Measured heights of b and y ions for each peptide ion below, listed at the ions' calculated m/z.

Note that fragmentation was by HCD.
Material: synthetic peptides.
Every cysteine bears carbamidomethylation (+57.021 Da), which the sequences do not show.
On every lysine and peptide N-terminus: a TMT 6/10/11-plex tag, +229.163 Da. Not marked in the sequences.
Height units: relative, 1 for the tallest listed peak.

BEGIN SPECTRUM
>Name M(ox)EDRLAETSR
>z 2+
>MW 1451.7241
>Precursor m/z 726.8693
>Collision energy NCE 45
175.1190 (1.00) = y1
262.1510 (0.19) = y2
363.1987 (0.50) = y3
416.7354 (0.37) = y7²⁺
474.2489 (0.24) = y8²⁺
492.2412 (0.12) = y4
538.7702 (0.07) = y9²⁺
563.2784 (0.17) = y5
596.2975 (0.04) = b8²⁺
676.3624 (0.45) = y6
832.4636 (0.06) = y7
1076.5331 (0.09) = y9
END SPECTRUM

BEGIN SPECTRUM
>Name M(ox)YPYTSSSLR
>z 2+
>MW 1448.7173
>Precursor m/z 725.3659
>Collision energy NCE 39
175.1190 (1.00) = y1
288.2030 (0.14) = y2
375.2350 (0.13) = y3
377.2056 (0.42) = b1
462.2671 (0.14) = y4
540.2689 (0.19) = b2
549.2991 (0.35) = y5
650.3468 (0.13) = y6
813.4101 (0.13) = y7
910.4629 (0.91) = y8
1073.5262 (0.49) = y9
END SPECTRUM

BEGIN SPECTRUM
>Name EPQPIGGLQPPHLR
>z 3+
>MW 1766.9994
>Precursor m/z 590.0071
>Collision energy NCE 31
175.1190 (0.05) = y1
261.6610 (0.02) = y4²⁺
288.2030 (0.02) = y2
310.1874 (0.22) = y5²⁺
359.2128 (0.07) = b1
456.2656 (0.02) = b2
459.2694 (0.02) = y8²⁺
487.7802 (0.03) = y9²⁺
522.3147 (0.09) = y4
584.3242 (1.00) = b3
592.8486 (0.09) = y11²⁺
619.3674 (0.78) = y5
740.9091 (0.02) = b12²⁺
747.4260 (0.19) = y6
794.4610 (0.15) = b5
797.4512 (0.02) = b13²⁺
851.4824 (0.08) = b6
860.5101 (0.03) = y7
908.5039 (0.26) = b7
917.5316 (0.07) = y8
974.5530 (0.59) = y9
1021.5880 (0.12) = b8
1087.6371 (0.04) = y10
1149.6465 (0.08) = b9
1184.6898 (0.05) = y11
END SPECTRUM

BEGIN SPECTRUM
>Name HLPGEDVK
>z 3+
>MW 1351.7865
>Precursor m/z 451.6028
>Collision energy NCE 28
184.1182 (0.01) = b1²⁺
238.1757 (0.03) = y2²⁺
240.6602 (0.04) = b2²⁺
289.1866 (0.05) = b3²⁺
317.6974 (0.15) = b4²⁺
367.2291 (0.47) = b1
376.2757 (0.86) = y1
382.2186 (0.22) = b5²⁺
437.2476 (0.92) = y6²⁺
439.7321 (0.62) = b6²⁺
475.3441 (0.33) = y2
480.3132 (1.00) = b2
489.2663 (0.06) = b7²⁺
493.7896 (0.05) = y7²⁺
590.3711 (0.33) = y3
634.3874 (0.06) = b4
719.4137 (0.07) = y4
763.4300 (0.05) = b5
776.4351 (0.15) = y5
873.4879 (0.03) = y6
878.4570 (0.10) = b6
END SPECTRUM

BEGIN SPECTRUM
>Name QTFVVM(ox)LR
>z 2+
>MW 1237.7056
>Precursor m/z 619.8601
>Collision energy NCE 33
175.1190 (1.00) = y1
288.2030 (0.25) = y2
358.2288 (0.84) = b1
435.2384 (0.03) = y3
459.2765 (0.29) = b2
534.3068 (0.06) = y4
606.3448 (0.49) = b3
633.3752 (0.10) = y5
705.4133 (0.89) = b4
780.4437 (0.10) = y6
804.4817 (0.74) = b5
881.4913 (0.26) = y7
951.5171 (0.20) = b6
1064.6012 (0.09) = b7
END SPECTRUM

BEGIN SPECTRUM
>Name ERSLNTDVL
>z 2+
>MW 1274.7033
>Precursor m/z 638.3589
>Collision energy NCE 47
132.1019 (0.16) = y1
231.1703 (0.08) = y2
359.2128 (0.27) = b1
415.2401 (0.21) = b5²⁺
465.7639 (0.15) = b6²⁺
515.3139 (0.08) = b2
523.2774 (1.00) = b7²⁺
602.3459 (0.05) = b3
715.4300 (0.08) = b4
829.4730 (0.08) = b5
917.5051 (0.02) = y8
930.5206 (0.03) = b6
1045.5476 (0.14) = b7
END SPECTRUM

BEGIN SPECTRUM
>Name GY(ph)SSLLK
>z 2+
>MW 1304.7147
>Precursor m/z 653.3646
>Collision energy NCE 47
287.1917 (0.56) = b1
376.2757 (1.00) = y1
489.3598 (0.39) = y2
530.2213 (0.20) = b2
602.4438 (0.11) = y3
617.2534 (0.14) = b3
689.4759 (0.08) = y4
704.2854 (0.24) = b4
776.5079 (0.07) = y5
817.3694 (0.15) = b5
930.4535 (0.08) = b6
END SPECTRUM

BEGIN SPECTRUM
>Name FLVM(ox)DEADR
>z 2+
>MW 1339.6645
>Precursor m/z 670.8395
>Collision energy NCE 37
175.1190 (1.00) = y1
290.1459 (0.05) = y2
361.1830 (0.26) = y3
377.2386 (0.57) = b1
490.2256 (0.62) = y4
490.3227 (0.55) = b2
589.3911 (0.40) = b3
605.2526 (0.10) = y5
736.4265 (0.02) = b4
752.2880 (0.01) = y6
851.4534 (0.04) = b5
980.4960 (0.02) = b6
END SPECTRUM

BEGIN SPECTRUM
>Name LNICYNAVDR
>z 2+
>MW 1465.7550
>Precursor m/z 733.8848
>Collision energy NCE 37
175.1190 (1.00) = y1
290.1459 (0.07) = y2
343.2543 (0.31) = b1
389.2143 (0.04) = y3
457.2972 (0.43) = b2
460.2514 (0.06) = y4
570.3813 (0.28) = b3
574.2944 (0.06) = y5
730.4119 (0.40) = b4
737.3577 (0.10) = y6
893.4752 (0.15) = b5
897.3883 (0.17) = y7
1007.5182 (0.21) = b6
1010.4724 (0.11) = y8
1078.5553 (0.14) = b7
1124.5153 (0.40) = y9
1177.6237 (0.04) = b8
1292.6506 (0.21) = b9
END SPECTRUM